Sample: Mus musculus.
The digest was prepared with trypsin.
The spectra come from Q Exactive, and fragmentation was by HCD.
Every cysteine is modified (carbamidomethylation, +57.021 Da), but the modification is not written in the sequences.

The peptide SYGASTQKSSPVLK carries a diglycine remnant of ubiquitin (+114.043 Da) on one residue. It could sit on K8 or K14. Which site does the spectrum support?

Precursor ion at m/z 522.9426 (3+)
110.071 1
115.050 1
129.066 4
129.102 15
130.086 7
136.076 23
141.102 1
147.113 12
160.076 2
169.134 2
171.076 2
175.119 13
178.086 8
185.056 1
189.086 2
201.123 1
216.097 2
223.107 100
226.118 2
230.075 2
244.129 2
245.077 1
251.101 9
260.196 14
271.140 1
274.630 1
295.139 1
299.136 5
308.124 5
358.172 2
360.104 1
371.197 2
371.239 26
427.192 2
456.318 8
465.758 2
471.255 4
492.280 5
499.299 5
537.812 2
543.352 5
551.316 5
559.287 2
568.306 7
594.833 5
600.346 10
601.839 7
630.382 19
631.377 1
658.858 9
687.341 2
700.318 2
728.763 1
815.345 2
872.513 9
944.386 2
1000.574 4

Putting the modification on K8 matches y(1) at 147.113, y(2) at 260.196 and y(6) at 630.382; putting it on K14 does not. SYGASTQK[GG]SSPVLK, with K8 as the site.

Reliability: 99%
Explained peaks: 129.066: int. GA; 129.102: y(1)-H2O; 130.086: y(1)-NH3; 136.076: Imm-Y; 147.113: y(1); 171.076: int. ST-H2O; 189.086: int. ST; 216.097: int. GAS; 223.107: a(2); 251.101: b(2); 260.196: y(2); 308.124: b(3); 456.318: y(4); 492.280: y(8)-NH3++; 543.352: y(5); 551.316: y(9)++; 594.833: y(10)++; 630.382: y(6); 658.858: y(12)++; 872.513: y(7); 1000.574: y(8)